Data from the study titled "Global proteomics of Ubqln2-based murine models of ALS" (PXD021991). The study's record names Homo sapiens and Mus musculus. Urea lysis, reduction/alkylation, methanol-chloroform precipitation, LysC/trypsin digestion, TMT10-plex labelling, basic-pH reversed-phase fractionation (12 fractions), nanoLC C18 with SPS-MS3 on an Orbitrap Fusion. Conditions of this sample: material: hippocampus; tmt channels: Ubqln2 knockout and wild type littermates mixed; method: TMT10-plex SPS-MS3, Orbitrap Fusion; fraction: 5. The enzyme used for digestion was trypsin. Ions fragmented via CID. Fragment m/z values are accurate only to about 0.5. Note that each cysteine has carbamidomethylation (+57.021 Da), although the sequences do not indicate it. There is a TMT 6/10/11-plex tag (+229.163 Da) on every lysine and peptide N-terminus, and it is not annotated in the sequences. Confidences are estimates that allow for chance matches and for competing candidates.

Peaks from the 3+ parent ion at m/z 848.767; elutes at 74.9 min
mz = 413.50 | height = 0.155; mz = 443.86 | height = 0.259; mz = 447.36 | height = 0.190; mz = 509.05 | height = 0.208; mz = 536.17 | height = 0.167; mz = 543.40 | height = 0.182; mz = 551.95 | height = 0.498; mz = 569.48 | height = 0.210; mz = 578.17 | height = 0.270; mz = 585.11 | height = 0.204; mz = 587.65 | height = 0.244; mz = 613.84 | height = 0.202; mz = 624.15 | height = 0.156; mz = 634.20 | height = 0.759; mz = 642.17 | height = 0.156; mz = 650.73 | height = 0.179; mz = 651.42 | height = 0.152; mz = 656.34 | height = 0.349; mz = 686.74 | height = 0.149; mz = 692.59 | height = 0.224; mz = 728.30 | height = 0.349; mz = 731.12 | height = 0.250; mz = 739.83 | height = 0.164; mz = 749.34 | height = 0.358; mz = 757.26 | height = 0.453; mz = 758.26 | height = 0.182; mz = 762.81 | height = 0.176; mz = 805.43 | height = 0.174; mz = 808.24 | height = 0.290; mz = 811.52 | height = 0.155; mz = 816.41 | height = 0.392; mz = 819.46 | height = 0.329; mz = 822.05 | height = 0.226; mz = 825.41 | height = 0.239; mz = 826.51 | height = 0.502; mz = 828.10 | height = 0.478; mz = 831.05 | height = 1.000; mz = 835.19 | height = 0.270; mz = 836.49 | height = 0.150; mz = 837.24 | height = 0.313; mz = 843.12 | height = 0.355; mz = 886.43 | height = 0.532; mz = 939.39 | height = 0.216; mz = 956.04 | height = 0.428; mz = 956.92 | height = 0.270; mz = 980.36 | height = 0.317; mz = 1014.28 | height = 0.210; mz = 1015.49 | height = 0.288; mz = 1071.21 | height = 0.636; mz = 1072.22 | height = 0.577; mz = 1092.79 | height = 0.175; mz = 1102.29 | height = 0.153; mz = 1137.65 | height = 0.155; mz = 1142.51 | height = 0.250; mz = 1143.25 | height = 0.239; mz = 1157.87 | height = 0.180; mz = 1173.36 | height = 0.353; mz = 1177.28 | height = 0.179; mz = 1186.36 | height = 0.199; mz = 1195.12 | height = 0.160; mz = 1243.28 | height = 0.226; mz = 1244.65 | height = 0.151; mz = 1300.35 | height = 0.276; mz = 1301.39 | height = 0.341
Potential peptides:
* LLEATSGSGGAAGTAGGAHDLSSTAR (99%)
Elemental formula: C101[13C]4H175N32[15N]O40
Share of listed intensity explained: 40%
Backbone bonds with an ion: 13 of 25
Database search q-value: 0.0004
Order not shown by the fragments: L1-E3, S6-G10, G17-A18, L21-R26
Matched peaks: y6 634.20; y11 1071.21; y8 886.43; b5 757.26; b20++ 956.04; y7 749.34; b11 1173.36; b4 656.34; b15-H2O++ 728.30; b13 1301.39; y23++ 980.36; y14 1300.35; y7-H2O 731.12; y12 1142.51; y13 1243.28; y10 1014.28; b3 585.11; b5 13C 758.26; y14++ 650.73; y11++ 536.17; b10 1102.29; b13++ 651.42; b12 1244.65